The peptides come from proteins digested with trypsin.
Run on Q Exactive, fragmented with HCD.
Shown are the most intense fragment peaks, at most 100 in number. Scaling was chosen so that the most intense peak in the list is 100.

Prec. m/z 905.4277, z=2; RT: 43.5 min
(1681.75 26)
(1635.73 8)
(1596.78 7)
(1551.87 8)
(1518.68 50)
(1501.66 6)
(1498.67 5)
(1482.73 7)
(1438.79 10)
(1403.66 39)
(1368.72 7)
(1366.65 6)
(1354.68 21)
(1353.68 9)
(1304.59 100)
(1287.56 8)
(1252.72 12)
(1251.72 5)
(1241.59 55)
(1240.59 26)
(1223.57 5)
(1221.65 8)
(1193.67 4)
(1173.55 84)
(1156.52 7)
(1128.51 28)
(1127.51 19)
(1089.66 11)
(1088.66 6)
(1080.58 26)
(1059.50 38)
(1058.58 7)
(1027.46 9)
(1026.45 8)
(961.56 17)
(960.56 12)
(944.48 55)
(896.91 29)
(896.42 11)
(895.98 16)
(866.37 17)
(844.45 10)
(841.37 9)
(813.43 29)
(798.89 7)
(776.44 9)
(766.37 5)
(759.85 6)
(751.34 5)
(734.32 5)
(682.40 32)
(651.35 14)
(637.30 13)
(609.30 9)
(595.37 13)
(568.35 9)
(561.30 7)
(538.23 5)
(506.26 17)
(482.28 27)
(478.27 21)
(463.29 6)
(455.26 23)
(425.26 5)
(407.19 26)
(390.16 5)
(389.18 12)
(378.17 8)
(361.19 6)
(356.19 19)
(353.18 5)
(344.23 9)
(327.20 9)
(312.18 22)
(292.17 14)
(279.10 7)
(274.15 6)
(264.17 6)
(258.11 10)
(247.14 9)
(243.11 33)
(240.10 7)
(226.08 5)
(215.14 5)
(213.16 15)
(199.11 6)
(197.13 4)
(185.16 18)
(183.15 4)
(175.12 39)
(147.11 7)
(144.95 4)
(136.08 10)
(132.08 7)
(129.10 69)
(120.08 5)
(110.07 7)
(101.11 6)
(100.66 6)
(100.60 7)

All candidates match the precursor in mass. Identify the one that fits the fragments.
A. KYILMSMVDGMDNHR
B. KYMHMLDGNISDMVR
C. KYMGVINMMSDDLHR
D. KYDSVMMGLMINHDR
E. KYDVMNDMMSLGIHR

Answer: E, KYDVMNDMMSLGIHR. Matched b and y ion counts: 9 for A, 7 for B, 10 for C, 10 for D and 24 for E.

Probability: 99%
Ion assignments: {"101.11": "a1", "110.07": "imm. H", "136.08": "imm. Y", "175.12": "y1", "264.17": "a2", "274.15": "b2-18", "279.10": "internal YD", "292.17": "b2", "312.18": "y2", "378.17": "internal YDV", "389.18": "b3-18", "390.16": "b3-17", "407.19": "b3", "425.26": "y3", "478.27": "a4", "482.28": "y4", "506.26": "b4", "595.37": "y5", "609.30": "a5", "637.30": "b5", "682.40": "y6", "734.32": "b6-17", "751.34": "b6", "759.85": "y13^2", "813.43": "y7", "841.37": "y14^2", "866.37": "b7", "896.42": "prec-18^2", "896.91": "prec-17^2", "944.48": "y8", "1059.50": "y9", "1156.52": "y10-17", "1173.55": "y10", "1287.56": "y11-17", "1304.59": "y11", "1403.66": "y12", "1498.67": "b13", "1501.66": "y13-17", "1518.68": "y13", "1635.73": "b14", "1681.75": "y14"}
Further peaks fit a co-eluting peptide: VINQILTEMDGMSTKK/2 at m/z 904.47, with y1 147.11, b2 213.16, b3 327.20, b4 455.26, y4 463.29, b5 568.35, y6 651.35, y7 766.37, y9 1026.45, y10 1127.51, y11 1240.59